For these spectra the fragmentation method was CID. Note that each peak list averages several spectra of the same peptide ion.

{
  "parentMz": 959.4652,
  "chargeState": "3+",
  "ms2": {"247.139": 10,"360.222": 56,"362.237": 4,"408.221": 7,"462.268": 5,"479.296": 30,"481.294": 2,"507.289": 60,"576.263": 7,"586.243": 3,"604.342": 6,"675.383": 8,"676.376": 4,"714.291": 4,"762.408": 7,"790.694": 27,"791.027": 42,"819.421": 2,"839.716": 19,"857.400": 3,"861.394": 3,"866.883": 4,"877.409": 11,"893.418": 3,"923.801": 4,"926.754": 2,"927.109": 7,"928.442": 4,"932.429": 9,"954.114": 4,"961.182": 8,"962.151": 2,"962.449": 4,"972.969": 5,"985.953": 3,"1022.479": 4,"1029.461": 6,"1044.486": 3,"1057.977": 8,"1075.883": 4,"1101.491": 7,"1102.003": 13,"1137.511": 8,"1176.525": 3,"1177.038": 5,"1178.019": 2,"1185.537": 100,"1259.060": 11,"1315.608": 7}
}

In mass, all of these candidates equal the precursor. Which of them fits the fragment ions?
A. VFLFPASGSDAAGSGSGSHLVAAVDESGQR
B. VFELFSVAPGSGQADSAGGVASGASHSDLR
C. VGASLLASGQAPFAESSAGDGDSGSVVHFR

Answer: A
Ion matches (b and y): 21 for A, 2 for B and 0 for C.

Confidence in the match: almost certain, 99%
Identified fragments: 576.263 (y5); 861.394 (y8); 932.429 (y9); 857.400 (y18 2+); 928.442 (y20 2+); 985.953 (y21 2+); 1029.461 (y22 2+); 1057.977 (y23 2+); 1101.491 (y24 2+); 1185.537 (y26 2+); 839.716 (y27 3+); 1315.608 (y28 2+); 877.409 (y28 3+); 247.139 (b2); 360.222 (b3); 507.289 (b4); 604.342 (b5); 675.383 (b6); 762.408 (b7); 819.421 (b8); 866.883 (b19 2+); 972.969 (b21 2+); 1259.060 (b27 2+); 1176.525 (y26-H2O 2+); 1177.038 (y26-NH3 2+); 479.296 (a4); 408.221 (int. FLF); 676.376 (b6 13C); 1102.003 (y24 2+ 13C)